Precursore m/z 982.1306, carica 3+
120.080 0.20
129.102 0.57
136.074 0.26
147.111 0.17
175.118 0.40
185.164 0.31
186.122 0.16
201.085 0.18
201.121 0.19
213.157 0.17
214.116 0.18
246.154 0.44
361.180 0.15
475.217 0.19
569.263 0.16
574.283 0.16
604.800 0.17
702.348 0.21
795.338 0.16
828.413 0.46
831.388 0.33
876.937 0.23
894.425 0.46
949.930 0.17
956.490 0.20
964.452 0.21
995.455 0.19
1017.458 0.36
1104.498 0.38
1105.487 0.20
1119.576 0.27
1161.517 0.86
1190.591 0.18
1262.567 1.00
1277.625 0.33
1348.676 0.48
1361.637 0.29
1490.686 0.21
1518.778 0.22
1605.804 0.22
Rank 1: EPVKEDDKDVVEAEVTGSWEQVNDAR
Chance of being right: 0.99
Next best: nothing close
Elemental formula: C124H194N34O49
Calculated mass: 2943.3734 Da
Error: -1.2 ppm
Matched intensity: 49%
Backbone bonds with an ion: 11 of 25
Peak annotations:
120.080 0.20 <n/a>
129.102 0.57 <n/a>
136.074 0.26 <n/a>
147.111 0.17 <n/a>
175.118 0.40 <y1>
185.164 0.31 <n/a>
186.122 0.16 <int(VN-CO)>
201.085 0.18 <int(EA)>
201.121 0.19 <int(VT)>
213.157 0.17 <n/a>
214.116 0.18 <int(VN)>
246.154 0.44 <y2>
361.180 0.15 <y3>
475.217 0.19 <n/a>
569.263 0.16 <n/a>
574.283 0.16 <n/a>
604.800 0.17 <n/a>
702.348 0.21 <y6>
795.338 0.16 <b7-H2O>
828.413 0.46 <n/a>
831.388 0.33 <y7>
876.937 0.23 <n/a>
894.425 0.46 <n/a>
949.930 0.17 <n/a>
956.490 0.20 <n/a>
964.452 0.21 <b18++>
995.455 0.19 <n/a>
1017.458 0.36 <y8>
1104.498 0.38 <y9>
1105.487 0.20 <n/a>
1119.576 0.27 <n/a>
1161.517 0.86 <y10>
1190.591 0.18 <n/a>
1262.567 1.00 <y11>
1277.625 0.33 <n/a>
1348.676 0.48 <n/a>
1361.637 0.29 <y12>
1490.686 0.21 <y13>
1518.778 0.22 <n/a>
1605.804 0.22 <n/a>

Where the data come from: Sample details: organism: human gut metagenome; material: feces (ex vivo cultured gut microbiota). The proteins had been digested by trypsin. Instrument and fragmentation method: Orbitrap Exploris 480, HCD.